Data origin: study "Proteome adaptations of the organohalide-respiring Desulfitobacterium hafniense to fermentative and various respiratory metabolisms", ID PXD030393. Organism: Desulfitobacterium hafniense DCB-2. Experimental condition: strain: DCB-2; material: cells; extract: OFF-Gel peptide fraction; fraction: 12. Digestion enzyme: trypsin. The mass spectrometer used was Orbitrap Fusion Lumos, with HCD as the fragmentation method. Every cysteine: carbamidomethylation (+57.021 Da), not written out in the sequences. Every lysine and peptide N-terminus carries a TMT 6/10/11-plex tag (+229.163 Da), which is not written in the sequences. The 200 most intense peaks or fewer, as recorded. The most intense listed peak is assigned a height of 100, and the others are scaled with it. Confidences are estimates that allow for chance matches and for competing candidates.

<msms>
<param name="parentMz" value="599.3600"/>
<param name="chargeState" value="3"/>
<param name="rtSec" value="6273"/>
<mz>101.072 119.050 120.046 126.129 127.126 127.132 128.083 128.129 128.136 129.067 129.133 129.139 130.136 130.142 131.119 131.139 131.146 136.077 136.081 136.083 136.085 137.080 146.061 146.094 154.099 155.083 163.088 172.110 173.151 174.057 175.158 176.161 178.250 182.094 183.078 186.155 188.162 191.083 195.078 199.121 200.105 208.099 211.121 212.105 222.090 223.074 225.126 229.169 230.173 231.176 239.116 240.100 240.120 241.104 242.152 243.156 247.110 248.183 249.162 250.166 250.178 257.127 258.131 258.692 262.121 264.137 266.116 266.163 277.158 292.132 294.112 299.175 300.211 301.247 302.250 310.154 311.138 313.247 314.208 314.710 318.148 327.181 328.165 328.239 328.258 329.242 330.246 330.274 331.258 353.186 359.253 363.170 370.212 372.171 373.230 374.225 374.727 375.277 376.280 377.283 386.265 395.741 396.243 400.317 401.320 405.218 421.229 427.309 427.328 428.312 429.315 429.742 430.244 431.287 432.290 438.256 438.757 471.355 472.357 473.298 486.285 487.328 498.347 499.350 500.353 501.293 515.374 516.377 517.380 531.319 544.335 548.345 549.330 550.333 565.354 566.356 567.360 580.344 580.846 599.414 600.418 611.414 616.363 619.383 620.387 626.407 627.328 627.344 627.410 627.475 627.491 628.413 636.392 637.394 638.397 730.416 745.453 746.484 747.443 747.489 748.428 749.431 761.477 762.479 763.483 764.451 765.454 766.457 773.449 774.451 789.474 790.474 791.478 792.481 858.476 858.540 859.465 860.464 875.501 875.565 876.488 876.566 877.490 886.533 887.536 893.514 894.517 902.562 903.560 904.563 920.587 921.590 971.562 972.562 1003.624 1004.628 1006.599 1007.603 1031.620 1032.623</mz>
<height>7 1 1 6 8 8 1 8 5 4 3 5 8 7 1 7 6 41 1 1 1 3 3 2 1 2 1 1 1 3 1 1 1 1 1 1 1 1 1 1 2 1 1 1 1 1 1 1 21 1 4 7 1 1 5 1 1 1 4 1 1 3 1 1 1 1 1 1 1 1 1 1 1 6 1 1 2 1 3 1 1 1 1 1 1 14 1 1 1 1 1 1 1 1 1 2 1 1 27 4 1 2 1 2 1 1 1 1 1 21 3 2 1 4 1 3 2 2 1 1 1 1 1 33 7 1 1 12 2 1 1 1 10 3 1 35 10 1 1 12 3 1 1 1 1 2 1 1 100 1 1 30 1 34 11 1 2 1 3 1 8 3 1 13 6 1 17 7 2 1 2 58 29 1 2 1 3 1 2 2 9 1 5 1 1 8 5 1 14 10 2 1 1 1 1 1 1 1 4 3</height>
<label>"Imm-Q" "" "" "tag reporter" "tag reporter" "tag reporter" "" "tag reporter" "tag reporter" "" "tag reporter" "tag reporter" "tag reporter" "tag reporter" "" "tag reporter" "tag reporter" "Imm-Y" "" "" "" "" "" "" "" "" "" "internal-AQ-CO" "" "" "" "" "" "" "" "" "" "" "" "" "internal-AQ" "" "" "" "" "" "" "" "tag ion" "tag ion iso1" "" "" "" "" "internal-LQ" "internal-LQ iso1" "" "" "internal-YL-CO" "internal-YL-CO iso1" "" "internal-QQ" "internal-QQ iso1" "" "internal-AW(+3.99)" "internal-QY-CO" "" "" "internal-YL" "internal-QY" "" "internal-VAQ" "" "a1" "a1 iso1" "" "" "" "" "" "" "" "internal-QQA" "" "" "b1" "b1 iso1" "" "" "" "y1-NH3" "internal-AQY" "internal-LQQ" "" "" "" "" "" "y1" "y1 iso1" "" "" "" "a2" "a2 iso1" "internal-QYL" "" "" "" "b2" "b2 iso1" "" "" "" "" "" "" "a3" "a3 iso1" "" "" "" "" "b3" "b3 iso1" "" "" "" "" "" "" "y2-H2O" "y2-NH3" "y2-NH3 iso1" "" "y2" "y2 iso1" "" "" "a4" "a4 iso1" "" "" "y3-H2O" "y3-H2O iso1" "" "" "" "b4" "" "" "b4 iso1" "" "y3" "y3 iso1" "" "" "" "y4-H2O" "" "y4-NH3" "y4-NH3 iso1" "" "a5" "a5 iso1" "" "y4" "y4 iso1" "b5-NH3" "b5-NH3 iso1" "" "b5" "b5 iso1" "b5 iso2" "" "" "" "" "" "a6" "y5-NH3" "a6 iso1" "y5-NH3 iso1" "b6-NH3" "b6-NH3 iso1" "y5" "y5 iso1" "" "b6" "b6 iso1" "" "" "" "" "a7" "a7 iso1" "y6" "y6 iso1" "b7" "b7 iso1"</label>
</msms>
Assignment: VVAQYLQQAW(+3.99)K
Estimated confidence: 90%
Elemental formula: C78[13C]8H136N18[15N]2O21 | Calculated monoisotopic mass: 1795.0398 Da | Mass error: +10.2 ppm | Share of listed intensity explained: 85% | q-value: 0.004 | Precursor neutral mass: 1795.058 Da | Order not fixed by the main ion series: none